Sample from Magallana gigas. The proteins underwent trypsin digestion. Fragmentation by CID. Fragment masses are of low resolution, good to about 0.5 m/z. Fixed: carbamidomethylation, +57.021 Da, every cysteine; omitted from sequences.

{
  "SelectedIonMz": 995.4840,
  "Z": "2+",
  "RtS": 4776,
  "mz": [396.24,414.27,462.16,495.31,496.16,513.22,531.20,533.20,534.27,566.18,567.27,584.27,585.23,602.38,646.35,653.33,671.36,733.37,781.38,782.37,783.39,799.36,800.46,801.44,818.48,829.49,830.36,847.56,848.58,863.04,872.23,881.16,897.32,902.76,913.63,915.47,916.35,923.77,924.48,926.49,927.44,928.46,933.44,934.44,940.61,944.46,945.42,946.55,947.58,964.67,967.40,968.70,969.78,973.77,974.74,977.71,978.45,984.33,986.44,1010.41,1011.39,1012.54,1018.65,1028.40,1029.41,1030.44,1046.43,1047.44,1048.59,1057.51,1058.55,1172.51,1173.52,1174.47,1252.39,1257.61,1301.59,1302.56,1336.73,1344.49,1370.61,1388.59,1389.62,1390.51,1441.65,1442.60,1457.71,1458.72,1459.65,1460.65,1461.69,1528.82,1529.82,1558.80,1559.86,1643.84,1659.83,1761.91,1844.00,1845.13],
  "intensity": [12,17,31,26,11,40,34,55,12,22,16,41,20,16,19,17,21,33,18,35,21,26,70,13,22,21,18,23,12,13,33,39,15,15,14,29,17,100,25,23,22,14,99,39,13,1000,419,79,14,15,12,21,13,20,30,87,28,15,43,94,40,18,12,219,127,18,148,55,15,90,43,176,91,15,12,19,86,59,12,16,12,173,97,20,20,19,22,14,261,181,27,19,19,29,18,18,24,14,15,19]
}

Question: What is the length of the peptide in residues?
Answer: 19 residues in total.

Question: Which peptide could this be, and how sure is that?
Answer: TQTTVASEDIPNSLADAEK
Reliability: 0.99

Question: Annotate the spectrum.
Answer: 462.16 = y(4), 513.22 = b(5)-H2O, 531.20 = b(5), 533.20 = y(5), 534.27 = y(5) M+1, 584.27 = b(6)-H2O, 646.35 = y(6), 671.36 = b(7)-H2O, 733.37 = y(7), 800.46 = b(8)-H2O, 801.44 = b(8)-H2O M+1, 818.48 = b(8), 829.49 = y(8)-H2O, 847.56 = y(8), 848.58 = y(8) M+1, 915.47 = b(9)-H2O, 926.49 = y(9)-H2O, 933.44 = b(9), 934.44 = b(9) M+1, 944.46 = y(9), 945.42 = y(9) M+1, 986.44 = precursor-H2O++, 1028.40 = b(10)-H2O, 1046.43 = b(10), 1047.44 = b(10) M+1, 1057.51 = y(10), 1058.55 = y(10) M+1, 1172.51 = y(11), 1173.52 = y(11) M+1, 1257.61 = b(12), 1301.59 = y(12), 1302.56 = y(12) M+1, 1388.59 = y(13), 1389.62 = y(13) M+1, 1457.71 = b(14), 1458.72 = b(14) M+1, 1459.65 = y(14), 1460.65 = y(14) M+1, 1558.80 = y(15), 1559.86 = y(15) M+1, 1659.83 = y(16)

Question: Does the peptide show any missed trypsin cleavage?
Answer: There are none.

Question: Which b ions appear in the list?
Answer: b5, b8, b9, b10, b12 and b14.

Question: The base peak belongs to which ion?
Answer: m/z 944.46, ion y(9), the last 9 residues (PNSLADAEK), charge 1+.

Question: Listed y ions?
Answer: y4, y5, y6, y7, y8, y9, y10, y11, y12, y13, y14, y15 and y16.